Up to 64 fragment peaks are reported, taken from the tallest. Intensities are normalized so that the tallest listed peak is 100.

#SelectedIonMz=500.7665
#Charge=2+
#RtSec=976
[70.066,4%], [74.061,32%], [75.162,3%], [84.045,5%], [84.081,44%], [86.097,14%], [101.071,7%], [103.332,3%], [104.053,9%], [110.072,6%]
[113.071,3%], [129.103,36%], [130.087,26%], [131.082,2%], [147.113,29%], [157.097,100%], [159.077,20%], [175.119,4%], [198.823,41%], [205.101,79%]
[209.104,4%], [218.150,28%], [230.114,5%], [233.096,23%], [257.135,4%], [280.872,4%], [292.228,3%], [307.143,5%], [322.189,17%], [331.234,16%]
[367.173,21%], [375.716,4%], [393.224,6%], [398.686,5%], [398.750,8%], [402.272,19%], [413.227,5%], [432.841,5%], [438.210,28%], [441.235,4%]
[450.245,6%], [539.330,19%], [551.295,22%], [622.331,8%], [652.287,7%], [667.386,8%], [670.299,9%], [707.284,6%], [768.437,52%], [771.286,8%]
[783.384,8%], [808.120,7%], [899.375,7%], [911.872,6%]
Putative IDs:
#1 TMTQHAIAK [99%]
PTMs: none; Molecular formula: C42H73N13O13S; Monoisotopic mass: 999.5172 Da; Intensity explained: 67%; Bond coverage: 8 of 8; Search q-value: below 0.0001; Precursor neutral mass: 999.518 Da; Stretches of unproven order: none
Interpreted peaks: y1 (147.11); y2 (218.15); y3 (331.23); y4 (402.27); y5 (539.33); y6 (667.39); y7 (768.44); y8++ (450.25); b2 (233.10); b6 (670.30); b7 (783.38); y1-H2O (129.10); y1-NH3 (130.09); y7-H2O++ (375.72); y8-H2O++ (441.24); b6-H2O (652.29); a1 (74.06); a2 (205.10); HA internal (209.10); TQ internal (230.11); HAI internal (322.19); TQH internal (367.17); HAIA internal (393.22); TQHA internal (438.21); imm. Q-NH3 (84.05); imm. K-NH3 (84.08); imm. L/I (86.10); imm. Q (101.07); imm. M (104.05); imm. H (110.07)

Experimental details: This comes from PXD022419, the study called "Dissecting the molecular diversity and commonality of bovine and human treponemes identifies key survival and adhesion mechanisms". Experimental condition: organism: Treponema phagedenis; material: cell pellet. The digest was prepared with trypsin. For these measurements the instrument was Q Exactive.